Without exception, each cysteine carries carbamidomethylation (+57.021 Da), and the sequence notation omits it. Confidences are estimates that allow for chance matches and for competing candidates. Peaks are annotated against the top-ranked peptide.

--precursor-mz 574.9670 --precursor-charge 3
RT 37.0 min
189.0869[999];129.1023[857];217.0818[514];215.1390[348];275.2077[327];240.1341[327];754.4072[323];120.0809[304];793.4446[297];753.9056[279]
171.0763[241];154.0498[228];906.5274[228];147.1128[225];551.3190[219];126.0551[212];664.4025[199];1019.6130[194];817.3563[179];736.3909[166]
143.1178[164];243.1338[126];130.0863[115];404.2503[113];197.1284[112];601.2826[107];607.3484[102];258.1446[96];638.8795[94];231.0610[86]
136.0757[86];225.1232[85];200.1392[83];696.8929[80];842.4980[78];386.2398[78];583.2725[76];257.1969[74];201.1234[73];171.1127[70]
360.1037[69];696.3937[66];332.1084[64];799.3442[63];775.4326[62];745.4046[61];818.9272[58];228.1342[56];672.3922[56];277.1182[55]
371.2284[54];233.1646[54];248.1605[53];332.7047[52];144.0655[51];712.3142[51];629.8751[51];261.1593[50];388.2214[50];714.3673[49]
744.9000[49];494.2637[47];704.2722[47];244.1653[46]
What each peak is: 147.1128 (y1), 275.2077 (y2), 404.2503 (y3), 551.3190 (y4), 664.4025 (y5), 332.7047 (y5++), 793.4446 (y6), 906.5274 (y7), 1019.6130 (y8), 638.8795 (y10++), 696.3937 (y11++), 753.9056 (y12++), 217.0818 (b2), 332.1084 (b3), 704.2722 (b6), 817.3563 (b7), 129.1023 (y1-H2O), 130.0863 (y1-NH3), 257.1969 (y2-H2O), 386.2398 (y3-H2O), 775.4326 (y6-H2O), 388.2214 (y6-H2O++), 629.8751 (y10-H2O++), 744.9000 (y12-H2O++), 799.3442 (b7-H2O), 189.0869 (a2), 215.1390 (int. IE-CO), 225.1232 (int. IE-H2O), 231.0610 (int. DD), 233.1646 (int. LF-CO), 240.1341 (int. EK-H2O), 243.1338 (int. IE), 258.1446 (int. EK), 261.1593 (int. LF), 277.1182 (int. FE), 360.1037 (int. EDD), 371.2284 (int. EKL), 120.0809 (imm(F)), 696.8929 (y11++ isotope), 745.4046 (y12-H2O++ isotope), 754.4072 (y12++ isotope)
ID: SEDDEKLIELFEKK (prob. 0.99)
Modifications: none
Calculated mass: 1721.8723 Da
Precursor error: +4.0 ppm
Explained intensity: 77%
Bonds covered: 11 of 13
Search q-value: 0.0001
Protein: Small GTP-binding protein (Cthe_0042, A3DBF4)
Organism: Acetivibrio thermocellus

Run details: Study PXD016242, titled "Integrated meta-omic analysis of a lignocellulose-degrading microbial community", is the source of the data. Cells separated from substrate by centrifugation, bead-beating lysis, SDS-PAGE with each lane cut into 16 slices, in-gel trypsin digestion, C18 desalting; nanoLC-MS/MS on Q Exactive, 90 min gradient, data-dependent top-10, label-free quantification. The digest was prepared with trypsin. Instrument and fragmentation method: Q Exactive, HCD.